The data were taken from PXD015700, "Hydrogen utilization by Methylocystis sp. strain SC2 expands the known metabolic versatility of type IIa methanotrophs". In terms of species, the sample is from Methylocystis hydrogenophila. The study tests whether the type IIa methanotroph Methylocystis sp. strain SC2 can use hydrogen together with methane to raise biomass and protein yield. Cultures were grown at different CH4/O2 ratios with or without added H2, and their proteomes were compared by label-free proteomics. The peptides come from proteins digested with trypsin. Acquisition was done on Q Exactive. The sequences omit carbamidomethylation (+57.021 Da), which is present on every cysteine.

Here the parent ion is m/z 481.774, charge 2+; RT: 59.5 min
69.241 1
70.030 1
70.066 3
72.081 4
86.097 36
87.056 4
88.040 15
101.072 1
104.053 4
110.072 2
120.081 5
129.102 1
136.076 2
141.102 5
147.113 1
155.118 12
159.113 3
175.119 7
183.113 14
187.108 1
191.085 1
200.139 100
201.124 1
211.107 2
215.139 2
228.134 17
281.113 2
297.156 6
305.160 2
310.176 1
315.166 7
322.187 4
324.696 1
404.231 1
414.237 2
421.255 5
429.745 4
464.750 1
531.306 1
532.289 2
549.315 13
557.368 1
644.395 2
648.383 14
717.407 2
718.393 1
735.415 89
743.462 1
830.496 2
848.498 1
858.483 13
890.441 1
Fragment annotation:
- a2, 200.139
- y6, 735.415
- immonium L/I, 86.097
- b2, 228.134
- y5, 648.383
- int. IS-H2O, 183.113
- y4, 549.315
- b3, 315.166
- y1, 175.119
- b3-H2O, 297.156
- immonium F, 120.081
- y3, 421.255
- y2, 322.187
- immonium V, 72.081
- a1, 87.056
- int. SV-CO, 159.113
- y2-NH3, 305.160
- b2-NH3, 211.107
- y4-NH3, 532.289
- b4, 414.237
- y7-H2O, 830.496
- y6-H2O, 717.407
- int. SV, 187.108
- y6-NH3, 718.393
- immonium Q, 101.072
- y4-H2O, 531.306
- y7, 848.498
- y3-NH3, 404.231
- y5++, 324.696
- int. IS, 201.124
Possible identities:
1. NISVQVFR 99%
Modifications: none
Molecular formula: C43H71N13O12
Bond coverage: 7 of 7